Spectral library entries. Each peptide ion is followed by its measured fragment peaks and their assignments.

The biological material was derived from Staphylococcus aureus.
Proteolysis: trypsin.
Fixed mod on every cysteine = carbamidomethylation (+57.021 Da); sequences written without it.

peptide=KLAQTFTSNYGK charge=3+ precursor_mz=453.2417
(97.724 3)
(101.072 4) <imm(Q)>
(120.081 100) <imm(F)>
(129.102 28) <y1-H2O>
(130.087 4) <y1-NH3>
(136.076 10) <imm(Y)>
(143.118 27)
(147.112 6) <y1>
(171.113 13)
(175.119 5)
(185.128 5) <internal-LA>
(187.144 15)
(200.103 5) <internal-AQ>
(202.083 3) <internal-SN>
(204.134 12) <y2>
(210.025 9)
(213.087 3)
(215.139 9)
(221.128 5)
(225.062 3)
(242.187 3) <b2>
(248.666 4)
(254.150 19)
(262.663 6) <b5-H2O++>
(272.161 16)
(301.150 5) <internal-AQT>
(303.129 4) <internal-TSN>
(313.221 6) <b3>
(313.685 5)
(322.200 6)
(330.250 4)
(339.240 8)
(349.185 4)
(367.195 13) <y3>
(367.238 8)
(379.235 3)
(385.244 4)
(386.247 4)
(406.204 45)
(424.257 5) <b4-NH3>
(441.283 8) <b4>
(443.763 8)
(481.240 9) <y4>
(507.292 4)
(514.339 3) <a5>
(519.289 38)
(520.292 48)
(524.320 16) <b5-H2O>
(525.308 7) <b5-NH3>
(542.330 16) <b5>
(568.273 28) <y5>
(573.771 3)
(622.294 8)
(632.376 7)
(633.377 20)
(642.295 3)
(651.309 3) <y6-H2O>
(669.321 44) <y6>
(689.399 4) <b6>
(733.418 5)
(734.424 23)
(798.378 4) <y7-H2O>
(816.389 4) <y7>
(899.427 3) <y8-H2O>
Conf.: confident, 99%

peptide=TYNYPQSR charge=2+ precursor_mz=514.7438
(72.081 2)
(74.061 9) <a1>
(84.045 2) <imm(Q-NH3)>
(86.097 8)
(87.056 12) <imm(N)>
(101.071 6) <imm(Q)>
(129.102 2)
(136.076 16) <imm(Y)>
(147.076 6)
(157.097 1)
(174.091 2)
(175.119 4) <y1>
(185.165 1)
(192.102 4)
(193.097 2)
(219.114 1)
(225.159 2)
(226.119 3) <internal-PQ>
(233.092 2)
(237.124 100) <a2>
(244.135 2) <y4++>
(246.145 11)
(250.119 9) <internal-YN-CO>
(262.150 3) <y2>
(265.119 19) <b2>
(270.181 17)
(278.114 7) <internal-YN>
(313.151 1) <internal-PQS>
(341.255 1)
(361.151 2) <b3-H2O>
(369.250 3)
(379.161 9) <b3>
(390.210 3) <y3>
(470.236 7) <y4-NH3>
(487.263 52) <y4>
(650.326 17) <y5>
(747.343 7) <y6-NH3>
(764.369 50) <y6>
(775.339 2)
(910.402 2) <y7-NH3>
(938.404 1)
Conf.: confident, 99%

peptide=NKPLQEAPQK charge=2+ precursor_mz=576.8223
(84.081 20) <imm(K-NH3)>
(91.058 3)
(101.072 4) <imm(Q)>
(115.087 5)
(129.103 94) <y1-H2O>
(129.112 5)
(130.087 3) <y1-NH3>
(138.373 3)
(147.113 10) <y1>
(183.150 6) <internal-PL-CO>
(184.108 22)
(188.592 3)
(198.124 14)
(209.092 50)
(211.145 6) <internal-PL>
(225.135 11) <b2-H2O>
(226.119 54) <b2-NH3>
(239.096 5)
(243.146 18) <b2>
(254.150 3)
(285.011 5)
(293.449 3)
(299.062 7)
(329.145 4) <internal-QEA>
(339.201 5) <internal-PLQ>
(354.210 3)
(355.070 23)
(372.225 35) <y3>
(418.994 4)
(443.264 15) <y4>
(447.241 3) <y8-NH3++>
(455.754 12) <y8++>
(468.248 8) <internal-PLQE>
(511.287 3) <y9-NH3++>
(519.800 6) <y9++>
(522.259 3)
(524.794 7)
(537.802 3)
(539.287 15) <internal-PLQEA>
(572.305 5) <y5>
(636.337 4) <internal-PLQEAP>
(683.335 5) <y6-NH3>
(700.360 9) <y6>
(710.383 3) <b6>
(781.424 4) <b7>
(813.444 7) <y7>
(893.474 3) <y8-NH3>
(910.500 100) <y8>
(964.179 3)
(1185.477 3)
Conf.: confident, 99%

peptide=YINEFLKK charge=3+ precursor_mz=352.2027
(74.061 5) <y1++>
(84.045 5) <imm(E-H2O)>
(84.081 25) <imm(K-NH3)>
(85.011 22)
(85.102 6)
(86.097 79) <imm(L/I)>
(87.056 7) <imm(N)>
(88.040 6)
(101.071 4)
(102.055 5) <imm(E)>
(103.022 14)
(105.034 4)
(110.072 5)
(118.999 18)
(119.050 6)
(120.081 17) <imm(F)>
(121.032 5)
(129.102 44) <y1-H2O>
(130.086 9) <y1-NH3>
(134.993 11)
(136.076 80) <imm(Y)>
(138.055 4)
(142.032 3)
(146.993 18)
(147.044 6)
(147.113 12) <y1>
(153.004 19)
(154.999 3)
(157.134 4)
(160.043 4)
(165.004 11)
(170.027 4)
(172.006 100)
(175.119 3)
(178.054 4)
(181.036 11)
(188.038 3)
(197.013 8)
(208.034 7)
(216.098 3)
(225.007 5)
(226.010 5)
(226.046 22)
(226.119 4)
(242.186 7)
(243.017 4)
(244.093 5)
(247.025 4)
(249.160 16) <a2>
(258.155 4)
(265.960 7)
(275.208 11) <y2>
(334.112 4)
(388.292 15) <y3>
(389.725 6) <y6++>
(391.159 3) <internal-NEF>
(446.271 4) <y7++>
(477.764 6)
(484.286 4)
(535.360 8) <y4>
(555.327 5)
(664.400 5) <y5>
(674.378 4)
(778.446 8) <y6>
Conf.: confident, 99%